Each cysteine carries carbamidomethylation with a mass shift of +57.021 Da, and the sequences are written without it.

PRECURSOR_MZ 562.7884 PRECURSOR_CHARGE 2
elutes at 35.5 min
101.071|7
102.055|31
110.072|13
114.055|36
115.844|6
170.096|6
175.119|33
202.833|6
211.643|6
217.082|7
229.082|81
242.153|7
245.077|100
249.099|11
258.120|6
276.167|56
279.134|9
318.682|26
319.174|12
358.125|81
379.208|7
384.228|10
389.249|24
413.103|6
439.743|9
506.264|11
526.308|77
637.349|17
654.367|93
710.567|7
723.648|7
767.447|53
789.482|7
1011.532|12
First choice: [+42.0106]-ADEIQHLTR - 99%
Mods: acetylation on the N-terminus
Monoisotopic mass: 1123.5622 Da
Precursor error: +0.1 ppm
Matched intensity: 90%
Cleavages seen: 8 of 8
Precursor neutral mass: 1123.562 Da
Order taken from the database: none
Ion assignments: 101.071 is imm(Q); 102.055 is imm(E); 110.072 is imm(H); 114.055 is b1; 175.119 is y1; 217.082 is internal DE-CO; 229.082 is b2; 245.077 is internal DE; 276.167 is y2; 318.682 is y5-H2O²⁺; 319.174 is y5-NH3²⁺; 358.125 is b3; 379.208 is internal IQH; 384.228 is y6²⁺; 389.249 is y3; 439.743 is y7-H2O²⁺; 506.264 is y8²⁺; 526.308 is y4; 637.349 is y5-NH3; 654.367 is y5; 767.447 is y6; 1011.532 is y8

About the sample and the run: Taxon: Oryza sativa. The sample: material: etiolated seedlings; treatment: ethylene; dose: 10 μL/L; time: 8 h ethylene, 2-day-old seedlings; extract: GFP-Trap immunoprecipitation. The peptides come from proteins digested with trypsin. Measured on Q Exactive.